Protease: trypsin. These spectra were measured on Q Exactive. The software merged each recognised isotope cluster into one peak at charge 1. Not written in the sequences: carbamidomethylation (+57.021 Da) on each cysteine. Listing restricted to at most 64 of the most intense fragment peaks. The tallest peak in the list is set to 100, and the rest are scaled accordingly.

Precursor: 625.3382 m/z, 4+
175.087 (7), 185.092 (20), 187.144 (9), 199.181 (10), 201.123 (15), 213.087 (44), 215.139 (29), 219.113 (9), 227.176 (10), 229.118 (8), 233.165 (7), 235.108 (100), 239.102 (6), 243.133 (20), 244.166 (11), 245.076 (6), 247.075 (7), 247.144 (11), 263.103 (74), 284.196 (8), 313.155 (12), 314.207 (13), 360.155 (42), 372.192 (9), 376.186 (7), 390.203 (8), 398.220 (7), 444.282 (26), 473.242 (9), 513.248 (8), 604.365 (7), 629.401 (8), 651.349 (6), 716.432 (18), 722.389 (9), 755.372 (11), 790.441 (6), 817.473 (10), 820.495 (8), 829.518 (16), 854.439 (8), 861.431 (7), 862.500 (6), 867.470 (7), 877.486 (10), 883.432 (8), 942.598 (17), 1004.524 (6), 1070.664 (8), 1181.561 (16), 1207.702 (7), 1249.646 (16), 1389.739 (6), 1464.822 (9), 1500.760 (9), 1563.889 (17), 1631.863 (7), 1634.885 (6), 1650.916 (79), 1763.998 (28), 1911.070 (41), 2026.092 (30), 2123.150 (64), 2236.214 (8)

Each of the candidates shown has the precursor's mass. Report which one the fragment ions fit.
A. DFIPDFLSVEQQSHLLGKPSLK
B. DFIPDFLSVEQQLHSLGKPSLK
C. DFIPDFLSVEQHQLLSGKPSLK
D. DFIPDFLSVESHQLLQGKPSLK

Option C. Per candidate, the matched b and y ions number 15 for A, 16 for B, 19 for C and 13 for D.

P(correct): 0.99
Ion assignments: [(235.108, "a2"), (1650.916, "y15"), (263.103, "b2"), (2123.150, "y19"), (213.087, "internal PD"), (360.155, "internal PDF"), (1911.070, "y17"), (2026.092, "y18"), (1763.998, "y16"), (444.282, "y4"), (185.092, "internal PS"), (716.432, "y7"), (942.598, "y9"), (1563.889, "y14"), (829.518, "y8"), (201.123, "internal LS"), (314.207, "internal LLS"), (227.176, "internal LL"), (199.181, "internal LL-CO"), (473.242, "b4"), (1464.822, "y13"), (2236.214, "y20"), (883.432, "b15-NH3++"), (229.118, "internal VE"), (1070.664, "y10"), (629.401, "y6"), (1207.702, "y11"), (376.186, "b3"), (604.365, "y11++")]